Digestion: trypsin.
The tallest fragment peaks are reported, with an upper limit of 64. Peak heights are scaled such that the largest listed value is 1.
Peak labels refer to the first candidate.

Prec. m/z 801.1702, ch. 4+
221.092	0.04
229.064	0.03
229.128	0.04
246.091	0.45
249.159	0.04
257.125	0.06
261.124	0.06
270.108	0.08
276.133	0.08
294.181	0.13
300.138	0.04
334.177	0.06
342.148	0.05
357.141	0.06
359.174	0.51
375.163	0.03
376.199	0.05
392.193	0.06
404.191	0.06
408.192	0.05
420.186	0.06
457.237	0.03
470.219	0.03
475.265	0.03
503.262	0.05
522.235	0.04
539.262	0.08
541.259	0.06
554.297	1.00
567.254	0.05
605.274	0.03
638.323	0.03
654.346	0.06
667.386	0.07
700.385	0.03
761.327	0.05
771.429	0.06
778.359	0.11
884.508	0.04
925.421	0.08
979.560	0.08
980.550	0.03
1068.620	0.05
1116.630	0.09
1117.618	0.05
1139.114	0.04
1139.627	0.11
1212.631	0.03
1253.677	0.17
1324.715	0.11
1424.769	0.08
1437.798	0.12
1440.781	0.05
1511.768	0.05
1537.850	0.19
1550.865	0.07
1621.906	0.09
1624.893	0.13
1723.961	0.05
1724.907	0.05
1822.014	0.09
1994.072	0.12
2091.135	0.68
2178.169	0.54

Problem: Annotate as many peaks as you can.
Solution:
294.181: y2
457.237: y3
229.128: y3^2
554.297: y4
667.386: y5
979.560: y8
1116.630: y9
1253.677: y10
1324.715: y11
1437.798: y12
1550.865: y13
1621.906: y14
1822.014: y16
1994.072: y18
2091.135: y19
2178.169: y20
1139.114: y21^2
246.091: b2
359.174: b3
522.235: b4
778.359: b8
925.421: b9
654.346: y11-NH3^2
229.064: b2-NH3
342.148: b3-NH3
761.327: b8-NH3
221.092: YG internal
257.125: GAGA internal
261.124: PY internal
270.108: PGD internal
276.133: GAF internal
334.177: IYG internal
357.141: SPGD internal
408.192: MIY internal
541.259: PGDSLA internal

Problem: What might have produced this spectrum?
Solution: NMIYGAGAFVSPGDSLAIIAHHAQLIPYFK
Conf.: secure
Alternative assignments: n/a

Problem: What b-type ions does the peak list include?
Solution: b2, b3, b4, b8 and b9.

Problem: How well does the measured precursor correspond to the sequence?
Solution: Computed m/z 801.1693, giving +1.1 ppm error.